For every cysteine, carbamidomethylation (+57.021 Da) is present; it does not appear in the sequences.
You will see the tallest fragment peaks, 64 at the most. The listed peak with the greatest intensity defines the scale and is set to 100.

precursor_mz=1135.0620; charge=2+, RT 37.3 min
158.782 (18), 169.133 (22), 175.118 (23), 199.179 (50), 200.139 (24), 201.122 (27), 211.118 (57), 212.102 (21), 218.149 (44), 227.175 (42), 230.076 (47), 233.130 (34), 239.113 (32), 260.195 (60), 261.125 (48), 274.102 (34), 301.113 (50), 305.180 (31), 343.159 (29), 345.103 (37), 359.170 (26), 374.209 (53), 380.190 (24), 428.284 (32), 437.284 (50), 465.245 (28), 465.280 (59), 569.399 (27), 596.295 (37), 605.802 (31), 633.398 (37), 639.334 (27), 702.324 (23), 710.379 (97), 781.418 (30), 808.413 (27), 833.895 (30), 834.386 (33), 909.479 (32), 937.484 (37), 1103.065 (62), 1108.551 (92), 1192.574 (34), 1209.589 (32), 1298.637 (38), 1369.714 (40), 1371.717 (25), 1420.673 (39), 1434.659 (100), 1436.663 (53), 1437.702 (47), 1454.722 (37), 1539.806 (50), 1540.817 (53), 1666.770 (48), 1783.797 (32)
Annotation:
218.149	y2
305.180	y3
710.379	b6
781.418	b7
909.479	b9
1298.637	b12
1454.722	b14
200.139	y2-H2O
201.122	y2-NH3
808.413	y8-CH4SO
465.245	b4-NH3
1437.702	b14-NH3
1103.065	p-CH4SO 2+
Match: [+26.0157]-LREGLDAAGFQNVGIM[+15.9949]SYSAK [0.35] or another sequence or form [0.65]

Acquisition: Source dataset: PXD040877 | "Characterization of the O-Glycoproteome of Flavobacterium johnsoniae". The sample is from Flavobacterium johnsoniae UW101. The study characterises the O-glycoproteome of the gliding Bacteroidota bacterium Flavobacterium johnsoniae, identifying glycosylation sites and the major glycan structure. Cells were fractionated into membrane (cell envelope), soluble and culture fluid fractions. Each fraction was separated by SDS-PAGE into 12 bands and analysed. Sample conditions: strain: UW101; material: soluble fraction; extract: SDS-PAGE gel bands, trypsin digest. Proteins were digested with trypsin. The mass spectrometer was Orbitrap Fusion Lumos.